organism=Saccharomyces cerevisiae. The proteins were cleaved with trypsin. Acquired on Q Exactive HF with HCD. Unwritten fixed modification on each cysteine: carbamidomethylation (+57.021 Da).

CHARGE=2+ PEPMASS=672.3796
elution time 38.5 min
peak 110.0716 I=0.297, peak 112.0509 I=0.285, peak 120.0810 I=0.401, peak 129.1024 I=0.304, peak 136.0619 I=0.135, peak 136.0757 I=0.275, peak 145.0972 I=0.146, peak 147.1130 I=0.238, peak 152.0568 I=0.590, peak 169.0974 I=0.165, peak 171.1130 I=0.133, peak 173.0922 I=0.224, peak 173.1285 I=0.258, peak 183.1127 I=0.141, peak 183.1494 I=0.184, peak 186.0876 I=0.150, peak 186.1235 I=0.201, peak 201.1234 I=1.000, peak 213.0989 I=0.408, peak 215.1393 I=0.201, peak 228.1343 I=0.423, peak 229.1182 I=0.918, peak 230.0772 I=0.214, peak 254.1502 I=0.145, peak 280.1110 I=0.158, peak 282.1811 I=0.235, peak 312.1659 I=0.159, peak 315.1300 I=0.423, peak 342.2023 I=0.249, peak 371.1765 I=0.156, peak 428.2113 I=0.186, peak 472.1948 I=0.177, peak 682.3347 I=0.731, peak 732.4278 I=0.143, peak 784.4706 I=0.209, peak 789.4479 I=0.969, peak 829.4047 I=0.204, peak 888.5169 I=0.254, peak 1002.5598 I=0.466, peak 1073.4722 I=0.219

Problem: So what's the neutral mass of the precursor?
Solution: Result 1342.745 Da; calc: (m/z − 1.00728) × 2.

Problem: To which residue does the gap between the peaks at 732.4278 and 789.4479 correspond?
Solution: The separation is 57.0201, consistent with glycine (G) at residue mass 57.0215.

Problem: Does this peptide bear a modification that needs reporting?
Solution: Nope.

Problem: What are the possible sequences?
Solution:
  DLINVGGTQSVIK (99%)

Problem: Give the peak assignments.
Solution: {"129.1024": "y1-H2O", "147.1130": "y1", "201.1234": "a2", "229.1182": "b2", "342.2023": "b3", "732.4278": "y7", "789.4479": "y8", "888.5169": "y9", "1002.5598": "y10"}

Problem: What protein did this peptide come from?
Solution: Dihydroxy-acid dehydratase, mitochondrial (ILV3, P39522), residues 343 to 355.

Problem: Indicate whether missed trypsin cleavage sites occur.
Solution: No site was missed.